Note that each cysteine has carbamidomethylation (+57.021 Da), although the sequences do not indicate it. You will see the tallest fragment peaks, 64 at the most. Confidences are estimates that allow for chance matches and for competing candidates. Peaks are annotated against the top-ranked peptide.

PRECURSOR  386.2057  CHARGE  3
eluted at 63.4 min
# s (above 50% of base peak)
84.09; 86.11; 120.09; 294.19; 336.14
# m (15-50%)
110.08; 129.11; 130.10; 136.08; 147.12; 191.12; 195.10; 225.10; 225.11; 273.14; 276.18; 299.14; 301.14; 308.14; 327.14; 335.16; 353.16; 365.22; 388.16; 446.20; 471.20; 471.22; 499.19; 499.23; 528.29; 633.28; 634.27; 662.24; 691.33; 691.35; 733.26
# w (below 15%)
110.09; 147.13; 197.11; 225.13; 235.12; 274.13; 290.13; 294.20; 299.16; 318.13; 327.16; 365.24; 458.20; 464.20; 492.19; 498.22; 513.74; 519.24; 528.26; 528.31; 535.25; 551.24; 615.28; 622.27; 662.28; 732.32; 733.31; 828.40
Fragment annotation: 147.12 y1 +K; 294.19 y2 +F; 365.22 y3 +A; 528.29 y4 +Y; 691.35 y5 +Y; 513.74 y8-NH3++
Interpretation: LQSHYYAFK (confidence 0.90)
Mods: none | Elemental formula: C56H77N13O14 | Calculated monoisotopic mass: 1155.5713 Da | Error: +20.7 ppm | Share of listed intensity explained: 11% | Bond coverage: 5 of 8 | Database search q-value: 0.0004 | Taxon: Helicobacter pylori | Measured neutral mass: 1155.595 Da | Order taken from the database: L1-H4

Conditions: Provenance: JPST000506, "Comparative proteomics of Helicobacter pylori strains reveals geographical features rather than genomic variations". Proteins were proteolysed with trypsin.